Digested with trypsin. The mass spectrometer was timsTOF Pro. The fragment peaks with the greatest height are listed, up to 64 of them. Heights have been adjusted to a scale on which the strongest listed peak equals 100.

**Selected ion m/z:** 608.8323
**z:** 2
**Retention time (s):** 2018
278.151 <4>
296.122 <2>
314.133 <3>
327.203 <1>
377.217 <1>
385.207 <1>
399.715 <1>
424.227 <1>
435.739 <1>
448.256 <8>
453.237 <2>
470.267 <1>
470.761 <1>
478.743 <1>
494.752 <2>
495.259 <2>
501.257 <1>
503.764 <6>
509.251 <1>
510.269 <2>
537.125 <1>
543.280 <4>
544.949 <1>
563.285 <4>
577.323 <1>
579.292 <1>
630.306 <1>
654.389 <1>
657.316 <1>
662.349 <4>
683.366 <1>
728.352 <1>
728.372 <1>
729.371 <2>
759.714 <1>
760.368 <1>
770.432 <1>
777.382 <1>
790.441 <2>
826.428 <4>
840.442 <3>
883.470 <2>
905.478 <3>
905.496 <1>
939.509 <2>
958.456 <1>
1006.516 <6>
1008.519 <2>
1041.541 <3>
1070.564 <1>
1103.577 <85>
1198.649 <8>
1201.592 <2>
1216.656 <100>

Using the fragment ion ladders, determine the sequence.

Precursor record: m/z 608.8323 | charge 2+ | neutral mass 1215.650 Da.

y-ion series, C-terminus onward, starting at 19.018 (water plus a proton):
y2 278.151: +259.133 = tentatively K + M, order unknown
y3 377.217: +99.066 = V
y4 448.256: +71.039 = A
y5 563.285: +115.029 = D
y6 662.349: +99.064 = V
y7 790.441: +128.092 = K
y8 905.478: +115.037 = D
y9 1006.516: +101.038 = T
y10 1103.577: +97.061 = P
From the end of the y ladder to the whole peptide (MH+): 113.08 = L/I

Series: b; read from: N-terminus; start: a proton (1.007):
b(n) 654.389: +653.382 = unidentified residues
b(n) 840.442: +186.053 = tentatively A + D, or E + G, order unknown
b(n) 939.509: +99.067 = V
b(n) 1070.564: +131.055 = M
Between the last b ion and the whole peptide (MH+ - H2O): 128.08 = K

The spectrum is assigned to IPTDKVDAVMK, calculated mass 1215.653 Da. The ladders do not distinguish L from I.

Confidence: 99%
Fragment annotation:
- 278.151: y2
- 296.122: internal-PTD-H2O
- 314.133: internal-PTD
- 377.217: y3
- 385.207: b7++
- 448.256: y4
- 453.237: y8++
- 470.267: b9++
- 494.752: y9-H2O++
- 495.259: y9-NH3++
- 503.764: y9++
- 543.280: y10-H2O++
- 563.285: y5
- 654.389: b6
- 662.349: y6
- 790.441: y7
- 840.442: b8
- 905.478: y8
- 939.509: b9
- 1006.516: y9
- 1070.564: b10
- 1103.577: y10
- 1216.656: precursor